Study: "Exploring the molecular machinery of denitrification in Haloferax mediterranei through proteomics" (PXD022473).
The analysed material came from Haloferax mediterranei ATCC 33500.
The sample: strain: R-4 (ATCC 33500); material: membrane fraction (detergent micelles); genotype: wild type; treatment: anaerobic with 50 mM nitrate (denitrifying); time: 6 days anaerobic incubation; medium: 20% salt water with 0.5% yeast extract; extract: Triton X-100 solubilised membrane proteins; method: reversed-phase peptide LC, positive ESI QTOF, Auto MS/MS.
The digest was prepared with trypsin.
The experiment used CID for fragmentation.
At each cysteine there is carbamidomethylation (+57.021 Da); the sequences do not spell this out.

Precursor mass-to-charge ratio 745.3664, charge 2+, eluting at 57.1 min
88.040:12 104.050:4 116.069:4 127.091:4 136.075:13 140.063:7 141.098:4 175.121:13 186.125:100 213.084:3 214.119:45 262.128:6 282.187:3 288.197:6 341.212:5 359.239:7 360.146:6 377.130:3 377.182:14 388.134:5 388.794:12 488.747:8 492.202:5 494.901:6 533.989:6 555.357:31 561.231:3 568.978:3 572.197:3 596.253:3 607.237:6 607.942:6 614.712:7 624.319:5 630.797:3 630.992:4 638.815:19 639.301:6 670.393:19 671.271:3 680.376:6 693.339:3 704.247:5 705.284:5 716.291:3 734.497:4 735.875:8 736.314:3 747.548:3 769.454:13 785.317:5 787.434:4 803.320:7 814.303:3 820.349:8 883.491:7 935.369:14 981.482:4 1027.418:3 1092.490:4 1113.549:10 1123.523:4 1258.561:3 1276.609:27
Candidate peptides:
1) NVYDDNVDPVALR: near certain, 99%
Modified residues: none
Molecular formula: C64H100N18O23
Error: -1.8 ppm
Matched intensity: 66%
Backbone bonds with an ion: 9 of 12
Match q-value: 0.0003
Measured neutral mass: 1488.718 Da
Marked peaks: a_2 at 186.13 | b_2 at 214.12 | y_5 at 555.36 | y_11 at 1276.61 | y_11 2+ at 638.82 | y_6 at 670.39 | b_8 at 935.37 | b_3 at 377.18 | y_1 at 175.12 | immonium Y at 136.08 | y_7 at 769.45 | immonium D at 88.04 | y_10 at 1113.55 | b_7 at 820.35 | y_3 at 359.24 | y_8 at 883.49 | b_7-NH3 at 803.32 | b_5 at 607.24 | b_6-NH3 at 704.25 | b_4 at 492.20 | y_9-NH3 at 981.48